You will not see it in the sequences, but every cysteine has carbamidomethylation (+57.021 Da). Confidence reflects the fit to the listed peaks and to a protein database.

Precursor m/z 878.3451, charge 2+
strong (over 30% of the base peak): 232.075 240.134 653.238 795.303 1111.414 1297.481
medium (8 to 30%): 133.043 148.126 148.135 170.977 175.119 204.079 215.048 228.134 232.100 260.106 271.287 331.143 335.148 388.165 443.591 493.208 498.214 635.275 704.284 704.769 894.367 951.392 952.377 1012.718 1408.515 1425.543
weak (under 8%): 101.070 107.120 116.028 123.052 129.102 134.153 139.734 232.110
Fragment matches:
m/z 101.070: imm. Q
m/z 133.043: imm. C(cam)
m/z 175.119: y(1)
m/z 204.079: a(2)
m/z 228.134: int VQ
m/z 232.075: b(2)
m/z 232.110: int CV-CO
m/z 260.106: int CV
m/z 331.143: b(3)
m/z 335.148: y(2)
m/z 388.165: int CVQ
m/z 498.214: y(3)
m/z 635.275: y(4)
m/z 704.769: y(11)-NH3²⁺
m/z 795.303: y(5)
m/z 894.367: y(6)
m/z 951.392: y(7)
m/z 1111.414: y(8)
m/z 1297.481: y(10)
m/z 1408.515: y(11)-NH3
m/z 1425.543: y(11)
Putative peptide: ACVQGECGVCHYCR, probability 99%
Modified residues: only the fixed ones; Formula: C68H106N24O23S4; Error: +0.6 ppm; Cleavages seen: 11 of 13; Residues the ladder does not order: A1-C2, G5-E6

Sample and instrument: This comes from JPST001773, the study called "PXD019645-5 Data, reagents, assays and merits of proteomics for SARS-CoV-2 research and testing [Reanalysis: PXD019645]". Proteins were digested with trypsin. Instrument | Orbitrap Fusion Lumos.